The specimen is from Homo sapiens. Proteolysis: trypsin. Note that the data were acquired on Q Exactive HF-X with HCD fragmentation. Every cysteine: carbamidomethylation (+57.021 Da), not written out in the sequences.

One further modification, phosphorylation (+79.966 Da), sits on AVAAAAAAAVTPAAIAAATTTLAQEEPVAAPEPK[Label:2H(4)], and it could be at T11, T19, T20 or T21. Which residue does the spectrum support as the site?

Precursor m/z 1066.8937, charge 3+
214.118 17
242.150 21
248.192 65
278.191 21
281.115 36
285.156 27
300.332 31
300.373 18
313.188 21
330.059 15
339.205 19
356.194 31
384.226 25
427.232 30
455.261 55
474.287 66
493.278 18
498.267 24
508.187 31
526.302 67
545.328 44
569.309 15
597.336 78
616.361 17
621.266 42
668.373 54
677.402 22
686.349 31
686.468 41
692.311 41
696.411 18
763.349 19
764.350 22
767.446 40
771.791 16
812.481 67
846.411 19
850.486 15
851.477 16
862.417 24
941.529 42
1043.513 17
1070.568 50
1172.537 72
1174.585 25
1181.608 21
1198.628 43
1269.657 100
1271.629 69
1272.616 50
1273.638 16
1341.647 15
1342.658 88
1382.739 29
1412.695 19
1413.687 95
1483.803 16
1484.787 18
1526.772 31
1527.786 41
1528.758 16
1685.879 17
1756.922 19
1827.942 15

Ion(s) y(16) at 1685.879, y(17) at 1756.922 and y(18) at 1827.942: match for T11, no match for T19. Compatible with y(16) at 1685.879, y(17) at 1756.922 and y(18) at 1827.942: T11. Not compatible: T20. A fit to y(14) at 1483.803, y(16) at 1685.879 and y(17) at 1756.922 is obtained with T11 and not with T21. The modification resides on T11; written in full, AVAAAAAAAVT[Phospho]PAAIAAATTTLAQEEPVAAPEPK[Label:2H(4)].

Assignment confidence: almost certain, 98%
Peak labels:
1269.66: y(12)
597.34: b(8)
812.48: y(8)
526.30: b(7)
474.29: y(4)
248.19: y(2)
455.26: b(6)
668.37: b(9)
1070.57: y(10)
545.33: y(5)
1198.63: y(11)
941.53: y(9)
767.45: b(10)
1382.74: y(13)
285.16: int(AAAA)
384.23: b(5)
313.19: b(4)
1181.61: y(11)-17
242.15: b(3)
339.21: int(PVAA)
1756.92: y(17)
214.12: int(AAA)
1685.88: y(16)
616.36: y(6)
1483.80: y(14)
850.49: b(11)-98
1827.94: y(18)